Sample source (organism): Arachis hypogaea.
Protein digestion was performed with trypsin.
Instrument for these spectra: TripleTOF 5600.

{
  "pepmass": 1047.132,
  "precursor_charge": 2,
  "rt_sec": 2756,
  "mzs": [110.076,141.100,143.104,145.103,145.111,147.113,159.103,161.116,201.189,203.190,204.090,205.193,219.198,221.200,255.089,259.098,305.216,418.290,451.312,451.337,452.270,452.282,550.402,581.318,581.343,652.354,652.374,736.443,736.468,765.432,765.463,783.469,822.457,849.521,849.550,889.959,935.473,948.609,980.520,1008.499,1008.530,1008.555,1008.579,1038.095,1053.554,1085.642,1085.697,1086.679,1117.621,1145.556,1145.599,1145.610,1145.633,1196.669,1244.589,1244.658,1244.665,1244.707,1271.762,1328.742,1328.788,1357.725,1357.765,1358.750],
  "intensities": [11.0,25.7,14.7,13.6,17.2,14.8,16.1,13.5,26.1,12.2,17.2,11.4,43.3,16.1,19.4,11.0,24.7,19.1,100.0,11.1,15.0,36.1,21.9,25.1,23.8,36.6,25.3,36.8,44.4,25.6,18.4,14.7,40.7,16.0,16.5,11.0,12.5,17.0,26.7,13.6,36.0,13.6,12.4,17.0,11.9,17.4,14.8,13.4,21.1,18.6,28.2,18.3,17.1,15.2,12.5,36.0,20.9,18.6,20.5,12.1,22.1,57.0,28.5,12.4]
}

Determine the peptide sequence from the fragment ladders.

Taking the precursor at m/z 1047.132 with its charge of 2+, we get a neutral mass of 2092.249 Da.

y series read C-terminus first; origin at water plus a proton (19.018):
y1 451.312: +432.294 = K(+304.21)
y3 736.468: +285.156 = a gap consistent with E + R, or V + W
y4 849.550: +113.082 = L/I
y5 948.609: +99.059 = V
y7 1271.762: +323.153 = a gap consistent with H + W
y8 1328.788: +57.026 = G
Mass difference, last y ion to MH+: 764.47 = a gap that this step does not resolve

The b series is read from the N-terminus and starts from a proton (1.007):
b1 452.282: +451.275 = F with the terminal +304.21
b2 581.318: +129.036 = E
b3 652.354: +71.036 = A
b4 765.432: +113.078 = L/I
b5 822.457: +57.025 = G
b6 1008.555: +186.098 = W
b7 1145.610: +137.055 = H
b8 1244.665: +99.055 = V
b9 1357.765: +113.100 = L/I
Going from the last b ion to the whole peptide (MH+ minus water): 717.48 = a gap that this step does not resolve

From these steps alone: [iTRAQ8plex]-FEALGWHVL{285.156}K[iTRAQ8plex]. L = Leu or Ile.

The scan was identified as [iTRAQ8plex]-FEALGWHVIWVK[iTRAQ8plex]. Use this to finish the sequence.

WV weighs 285.148, for the gap of 285.156.
Whole peptide: calculated 2092.208 Da, measured 2092.249.

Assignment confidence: 0.99
Fragment assignments: 305.216 -> whole tag, 451.312 -> y1, 452.282 -> b1, 581.318 -> b2, 652.354 -> b3, 736.468 -> y3, 765.432 -> b4, 822.457 -> b5, 849.550 -> y4, 948.609 -> y5, 1008.555 -> b6, 1038.095 -> parent-H2O 2+, 1085.697 -> y6, 1145.610 -> b7, 1244.665 -> b8, 1271.762 -> y7, 1328.788 -> y8, 1357.765 -> b9